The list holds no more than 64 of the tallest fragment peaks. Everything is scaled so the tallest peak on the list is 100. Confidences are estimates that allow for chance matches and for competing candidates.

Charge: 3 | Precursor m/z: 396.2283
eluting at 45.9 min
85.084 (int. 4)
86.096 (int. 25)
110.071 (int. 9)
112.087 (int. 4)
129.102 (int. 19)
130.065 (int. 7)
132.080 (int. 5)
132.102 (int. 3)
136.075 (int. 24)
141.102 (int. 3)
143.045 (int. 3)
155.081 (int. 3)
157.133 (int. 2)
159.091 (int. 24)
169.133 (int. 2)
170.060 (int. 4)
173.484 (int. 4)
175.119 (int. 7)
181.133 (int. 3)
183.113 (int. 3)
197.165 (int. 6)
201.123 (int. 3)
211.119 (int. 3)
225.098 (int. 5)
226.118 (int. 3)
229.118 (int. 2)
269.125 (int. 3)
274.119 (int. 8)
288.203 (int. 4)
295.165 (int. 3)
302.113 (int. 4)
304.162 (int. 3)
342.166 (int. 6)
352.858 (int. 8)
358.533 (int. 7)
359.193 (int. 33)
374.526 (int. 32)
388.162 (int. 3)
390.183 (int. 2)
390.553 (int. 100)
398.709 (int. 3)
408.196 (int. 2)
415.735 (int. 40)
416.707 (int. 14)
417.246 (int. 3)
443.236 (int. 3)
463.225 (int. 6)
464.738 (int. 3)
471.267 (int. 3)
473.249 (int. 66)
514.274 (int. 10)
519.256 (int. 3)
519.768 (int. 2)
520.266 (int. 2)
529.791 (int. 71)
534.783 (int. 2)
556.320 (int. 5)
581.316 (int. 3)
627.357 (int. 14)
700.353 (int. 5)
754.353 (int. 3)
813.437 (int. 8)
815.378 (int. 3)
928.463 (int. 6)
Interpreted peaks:
132.102 → y(1)
288.203 → y(2)
417.246 → y(3)
415.735 → y(6)++
473.249 → y(7)++
529.791 → y(8)++
556.320 → y(4)-NH3
627.357 → y(5)-NH3
813.437 → y(6)-NH3
928.463 → y(7)-NH3
464.738 → y(7)-NH3++
390.553 → precursor-NH3+++
201.123 → int LD-CO
229.118 → int LD
274.119 → int DW-CO
302.113 → int DW
86.096 → immonium L/I
112.087 → immonium R-NH3
159.091 → immonium W
Rank 1: KLDWARERL 0.99
Molecular formula: C53H87N17O14
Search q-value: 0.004
Protein match: Large ribosomal subunit protein uL3 (RPL3, P39023)
Position in protein: 193-201
Species: Homo sapiens
Observed mass: 1185.663 Da
Stretches of unproven order: W4-R6

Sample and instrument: The sample is from Homo sapiens. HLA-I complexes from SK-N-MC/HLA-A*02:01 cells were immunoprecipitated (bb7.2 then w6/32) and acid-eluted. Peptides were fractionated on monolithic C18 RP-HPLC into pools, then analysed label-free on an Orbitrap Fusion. Conditions of this sample: run type: fraction series; strain: SK-N-MC expressing HLA-A*02:01; material: cells; health: Ewing sarcoma; treatment: interferon gamma; dose: 100 IU/mL; time: 24 h; extract: HLA class I peptides (bb7.2 immunoprecipitation); fraction: 10. No enzymatic digestion preceded the measurement of these peptides. The measurements used Orbitrap Fusion as the mass spectrometer and HCD for fragmentation.